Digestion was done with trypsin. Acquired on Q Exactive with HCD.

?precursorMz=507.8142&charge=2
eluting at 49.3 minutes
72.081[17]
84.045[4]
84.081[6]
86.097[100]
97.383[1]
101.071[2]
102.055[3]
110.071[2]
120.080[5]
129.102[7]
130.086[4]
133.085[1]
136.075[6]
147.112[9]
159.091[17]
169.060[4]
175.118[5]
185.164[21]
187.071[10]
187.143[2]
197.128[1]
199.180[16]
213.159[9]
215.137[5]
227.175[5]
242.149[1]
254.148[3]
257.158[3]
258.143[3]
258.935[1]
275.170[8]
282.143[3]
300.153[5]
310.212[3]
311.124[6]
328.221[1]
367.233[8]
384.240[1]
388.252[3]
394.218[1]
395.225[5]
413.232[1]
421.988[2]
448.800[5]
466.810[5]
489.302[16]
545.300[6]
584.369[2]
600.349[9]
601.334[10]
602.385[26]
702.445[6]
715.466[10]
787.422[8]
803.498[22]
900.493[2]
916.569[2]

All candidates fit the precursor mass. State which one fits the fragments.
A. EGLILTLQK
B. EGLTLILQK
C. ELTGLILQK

(A)

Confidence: 0.99
Fragment matches: Imm-E-H2O (84.045); Imm-K-NH3 (84.081); Imm-L/I (86.097); Imm-Q (101.071); a_1 (102.055); y_1-H2O (129.102); y_1-NH3 (130.086); y_1 (147.112); b_2-H2O (169.060); b_2 (187.071); internal LT-CO (187.143); internal LT-H2O (197.128); internal LI-CO (199.180); internal LT (215.137); internal LI (227.175); internal LQ (242.149); y_2-H2O (257.158); y_2-NH3 (258.143); y_2 (275.170); b_3-H2O (282.143); b_3 (300.153); internal ILT-H2O (310.212); internal ILT (328.221); y_3 (388.252); b_4-H2O (395.225); b_4 (413.232); y_4 (489.302); y_5-H2O (584.369); y_5 (602.385); y_6 (715.466)